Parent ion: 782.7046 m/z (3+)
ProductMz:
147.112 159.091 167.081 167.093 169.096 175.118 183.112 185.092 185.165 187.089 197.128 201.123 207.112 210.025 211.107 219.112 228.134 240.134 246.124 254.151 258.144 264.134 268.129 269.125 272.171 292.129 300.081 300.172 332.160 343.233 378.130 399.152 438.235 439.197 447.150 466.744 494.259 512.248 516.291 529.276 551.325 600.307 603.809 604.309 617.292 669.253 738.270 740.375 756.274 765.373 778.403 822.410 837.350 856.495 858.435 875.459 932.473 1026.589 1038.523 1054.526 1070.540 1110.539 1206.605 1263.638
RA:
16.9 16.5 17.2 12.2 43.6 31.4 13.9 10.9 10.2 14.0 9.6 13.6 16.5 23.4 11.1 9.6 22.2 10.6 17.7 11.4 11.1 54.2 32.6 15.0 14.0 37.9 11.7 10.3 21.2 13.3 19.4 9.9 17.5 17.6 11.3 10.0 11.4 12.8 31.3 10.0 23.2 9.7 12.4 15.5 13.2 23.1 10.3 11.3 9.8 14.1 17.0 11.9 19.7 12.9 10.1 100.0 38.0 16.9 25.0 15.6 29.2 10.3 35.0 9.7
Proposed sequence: (cam)-SFFDDSVPSTPAYPGNLFAEK
Confidence in the match: likely, 70%
Marked peaks: 147.112 -> y1 | 258.144 -> y2-H2O | 264.134 -> a2 | 269.125 -> PGN internal | 292.129 -> b2 | 332.160 -> PAY internal | 378.130 -> FDD internal | 438.235 -> y8²⁺ | 439.197 -> b3 | 494.259 -> y4 | 529.276 -> PGNLF internal | 603.809 -> y11²⁺ | 604.309 -> y11²⁺+i | 617.292 -> PSTPAY internal | 669.253 -> b5 | 738.270 -> b6-H2O | 756.274 -> b6 | 778.403 -> y7 | 837.350 -> b7-H2O | 858.435 -> y8-NH3 | 875.459 -> y8 | 1038.523 -> y9 | 1206.605 -> y11

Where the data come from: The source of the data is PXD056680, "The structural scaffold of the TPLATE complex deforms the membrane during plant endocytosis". Sample: Arabidopsis thaliana. Purified TPLATE complex crosslinked with DSSO in solution, reduced, alkylated, Trypsin/LysC digested; nanoLC on 50 cm μPAC C18 column, Orbitrap Fusion Lumos data-dependent acquisition with stepped HCD. Digestion: trypsin.